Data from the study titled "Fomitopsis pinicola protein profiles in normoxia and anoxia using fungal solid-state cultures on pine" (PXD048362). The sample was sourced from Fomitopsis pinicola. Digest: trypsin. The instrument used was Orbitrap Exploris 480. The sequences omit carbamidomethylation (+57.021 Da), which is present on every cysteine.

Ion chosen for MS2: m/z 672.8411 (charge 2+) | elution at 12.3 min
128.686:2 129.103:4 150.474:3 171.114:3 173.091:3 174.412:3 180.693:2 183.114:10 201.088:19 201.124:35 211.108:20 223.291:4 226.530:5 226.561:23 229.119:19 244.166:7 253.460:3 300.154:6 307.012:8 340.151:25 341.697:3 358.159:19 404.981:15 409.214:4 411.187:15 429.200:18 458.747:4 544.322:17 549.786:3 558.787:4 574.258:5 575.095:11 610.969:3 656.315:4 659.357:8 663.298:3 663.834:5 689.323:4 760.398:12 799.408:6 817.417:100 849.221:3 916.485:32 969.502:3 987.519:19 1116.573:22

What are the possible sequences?
EVEAVGTDSGRPK 99%

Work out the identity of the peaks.
129.103 = y1-H2O, 171.114 = int. AV, 173.091 = int. EA-CO, 201.088 = int. EA, 201.124 = a2, 211.108 = b2-H2O, 229.119 = b2, 244.166 = y2, 300.154 = int. VEA, 340.151 = b3-H2O, 358.159 = b3, 409.214 = y8^2, 411.187 = b4-H2O, 429.200 = b4, 458.747 = y9^2, 544.322 = y5, 549.786 = y11-H2O^2, 558.787 = y11^2, 663.834 = precursor-H2O^2, 760.398 = y7, 799.408 = y8-H2O, 817.417 = y8, 916.485 = y9, 987.519 = y10, 1116.573 = y11

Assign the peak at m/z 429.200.
At m/z 429.200 the ion is b4, which denotes the first 4 residues (EVEA), charge 1+.

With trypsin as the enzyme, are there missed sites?
Missed cleavages: none.